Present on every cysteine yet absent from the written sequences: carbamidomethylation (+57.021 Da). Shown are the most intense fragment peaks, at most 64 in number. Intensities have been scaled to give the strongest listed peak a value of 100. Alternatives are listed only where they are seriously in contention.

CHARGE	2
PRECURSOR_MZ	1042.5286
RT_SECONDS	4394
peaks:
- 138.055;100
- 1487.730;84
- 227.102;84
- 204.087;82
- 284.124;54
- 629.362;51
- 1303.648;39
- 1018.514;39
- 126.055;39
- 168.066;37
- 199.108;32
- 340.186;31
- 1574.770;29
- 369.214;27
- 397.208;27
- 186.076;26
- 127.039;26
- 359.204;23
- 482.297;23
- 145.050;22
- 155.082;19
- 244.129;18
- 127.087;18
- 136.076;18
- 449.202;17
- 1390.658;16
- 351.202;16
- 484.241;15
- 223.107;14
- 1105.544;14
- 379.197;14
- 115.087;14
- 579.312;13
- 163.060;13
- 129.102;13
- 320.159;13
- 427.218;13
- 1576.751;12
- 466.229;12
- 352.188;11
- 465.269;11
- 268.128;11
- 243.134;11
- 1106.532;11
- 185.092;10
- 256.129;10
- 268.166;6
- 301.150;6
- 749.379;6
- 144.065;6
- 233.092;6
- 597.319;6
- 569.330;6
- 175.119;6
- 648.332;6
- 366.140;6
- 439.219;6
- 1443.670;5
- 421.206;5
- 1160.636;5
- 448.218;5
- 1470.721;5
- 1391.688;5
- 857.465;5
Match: LGPELSPSPTSPTATSTTPSR (prob. 99%)
PTMs: none; Calculated mass: 2083.0433 Da; Error: -0.3 ppm; Share of listed intensity explained: 35%; Source protein: mRNA decay activator protein ZFP36 (ZFP36, P26651); Neutral mass: 2083.043 Da; Residues whose order the peaks leave open: L1-P3, P7-S8, P9-T10, P12-A14, S16-T18, P19-S20
Annotated peaks: 175.119 [y1], 268.166 [b3], 284.124 [internal-GPE], 340.186 [internal-PEL], 359.204 [y3], 369.214 [a4], 379.197 [b4-18], 397.208 [b4], 427.218 [internal-PELS], 484.241 [internal-PTSPT], 569.330 [a6], 579.312 [b6-18], 597.319 [b6], 648.332 [y6], 749.379 [y7], 1018.514 [y10], 1105.544 [y11], 1303.648 [y13], 1470.721 [y15-17], 1487.730 [y15], 1574.770 [y16]

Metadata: The material is from Homo sapiens. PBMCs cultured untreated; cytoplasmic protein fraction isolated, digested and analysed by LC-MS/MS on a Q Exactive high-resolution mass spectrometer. Recorded for this sample: material: peripheral blood mononuclear cells; treatment: untreated control; extract: cytoplasmic proteins; method: LC-MS/MS, Q Exactive. The digesting enzyme was trypsin. Fragmented by HCD.